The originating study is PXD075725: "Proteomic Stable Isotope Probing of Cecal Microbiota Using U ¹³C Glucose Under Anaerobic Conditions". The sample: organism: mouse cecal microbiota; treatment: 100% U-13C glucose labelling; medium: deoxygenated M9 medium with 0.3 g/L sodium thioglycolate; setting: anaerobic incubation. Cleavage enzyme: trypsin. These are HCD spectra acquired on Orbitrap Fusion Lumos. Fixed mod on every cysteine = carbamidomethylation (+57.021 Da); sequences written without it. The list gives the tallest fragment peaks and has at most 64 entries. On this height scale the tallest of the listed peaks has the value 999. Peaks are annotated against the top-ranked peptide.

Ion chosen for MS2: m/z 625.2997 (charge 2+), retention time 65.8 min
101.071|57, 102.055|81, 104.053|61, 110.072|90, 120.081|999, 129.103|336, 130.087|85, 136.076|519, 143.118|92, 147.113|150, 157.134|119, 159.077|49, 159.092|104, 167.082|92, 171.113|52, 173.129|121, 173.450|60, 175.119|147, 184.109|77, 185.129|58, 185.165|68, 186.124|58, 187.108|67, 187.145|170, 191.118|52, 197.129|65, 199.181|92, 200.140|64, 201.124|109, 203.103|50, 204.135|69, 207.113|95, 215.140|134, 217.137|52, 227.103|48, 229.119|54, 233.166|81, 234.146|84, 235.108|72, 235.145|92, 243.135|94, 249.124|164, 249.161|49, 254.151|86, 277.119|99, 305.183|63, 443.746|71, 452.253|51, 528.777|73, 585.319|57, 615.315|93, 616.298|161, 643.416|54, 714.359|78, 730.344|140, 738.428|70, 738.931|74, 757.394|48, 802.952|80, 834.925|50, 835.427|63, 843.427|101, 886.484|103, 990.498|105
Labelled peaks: 147.113 = y1 +K, 234.146 = y2 +S, 305.183 = y3 +A, 452.253 = y4 +F, 615.315 = y5 +Y, 730.344 = y6 +D, 843.427 = y7 +L, 990.498 = y8 +F, 129.103 = y1-18, 130.087 = y1-17, 101.071 = a1, 616.298 = precursor-18^2+, 104.053 = imm(M), 120.081 = imm(F), 136.076 = imm(Y)
Peptide: QMFLDYFASK (very high)
Modified residues: none; Elemental formula: C59H84N12O16S; Mass error: -0.0 ppm; Explained intensity: 43%; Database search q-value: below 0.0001